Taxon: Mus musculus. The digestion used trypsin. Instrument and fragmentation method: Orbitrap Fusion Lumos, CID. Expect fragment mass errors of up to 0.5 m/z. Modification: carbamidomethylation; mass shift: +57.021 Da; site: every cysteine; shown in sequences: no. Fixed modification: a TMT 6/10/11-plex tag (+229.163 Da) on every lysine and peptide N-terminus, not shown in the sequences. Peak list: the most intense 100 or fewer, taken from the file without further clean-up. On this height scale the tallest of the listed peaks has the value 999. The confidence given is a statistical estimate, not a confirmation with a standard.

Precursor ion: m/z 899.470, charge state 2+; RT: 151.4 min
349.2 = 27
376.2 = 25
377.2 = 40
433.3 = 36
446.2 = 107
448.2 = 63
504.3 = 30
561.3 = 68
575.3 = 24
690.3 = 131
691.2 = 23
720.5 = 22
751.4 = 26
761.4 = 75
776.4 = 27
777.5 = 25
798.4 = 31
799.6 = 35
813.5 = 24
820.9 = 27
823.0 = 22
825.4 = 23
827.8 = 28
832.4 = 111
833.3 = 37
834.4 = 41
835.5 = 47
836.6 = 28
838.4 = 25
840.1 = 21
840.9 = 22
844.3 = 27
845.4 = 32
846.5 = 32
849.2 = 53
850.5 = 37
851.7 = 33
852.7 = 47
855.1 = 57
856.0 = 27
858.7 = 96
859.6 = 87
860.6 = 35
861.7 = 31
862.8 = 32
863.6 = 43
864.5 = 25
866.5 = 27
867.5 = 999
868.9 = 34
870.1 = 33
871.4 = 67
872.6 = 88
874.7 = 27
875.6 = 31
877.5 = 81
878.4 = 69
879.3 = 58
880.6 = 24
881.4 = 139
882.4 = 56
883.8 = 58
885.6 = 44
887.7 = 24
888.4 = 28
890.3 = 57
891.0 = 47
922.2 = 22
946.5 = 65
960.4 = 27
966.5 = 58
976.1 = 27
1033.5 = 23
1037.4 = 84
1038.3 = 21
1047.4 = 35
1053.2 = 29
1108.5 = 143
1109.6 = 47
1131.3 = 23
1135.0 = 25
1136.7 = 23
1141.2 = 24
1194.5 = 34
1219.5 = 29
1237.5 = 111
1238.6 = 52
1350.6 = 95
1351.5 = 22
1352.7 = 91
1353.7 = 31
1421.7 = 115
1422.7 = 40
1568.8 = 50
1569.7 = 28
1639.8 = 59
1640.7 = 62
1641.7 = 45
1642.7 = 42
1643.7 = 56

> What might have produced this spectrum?
1) FALEAANYQDTIGR: confident

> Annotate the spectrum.
446.2 y4 | 966.5 y8 | 1037.4 y9 | 1108.5 y10 | 1237.5 y11 | 1350.6 y12 | 1421.7 y13 | 377.2 b1 | 448.2 b2 | 690.3 b4 | 761.4 b5 | 832.4 b6 | 946.5 b7 | 1352.7 b10 | 834.4 y7-H2O | 349.2 a1 | 691.2 b4 M+1 | 833.3 b6 M+1 | 1038.3 y9 M+1 | 1238.6 y11 M+1 | 1351.5 y12 M+1 | 1353.7 b10 M+1 | 1422.7 y13 M+1

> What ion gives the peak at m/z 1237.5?
At m/z 1237.5: y11, corresponding to the last 11 residues (EAANYQDTIGR), charge 1+.

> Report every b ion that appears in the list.
b1, b2, b4, b5, b6, b7 and b10.

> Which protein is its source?
Vimentin (Vim, P20152), residues 351 to 364.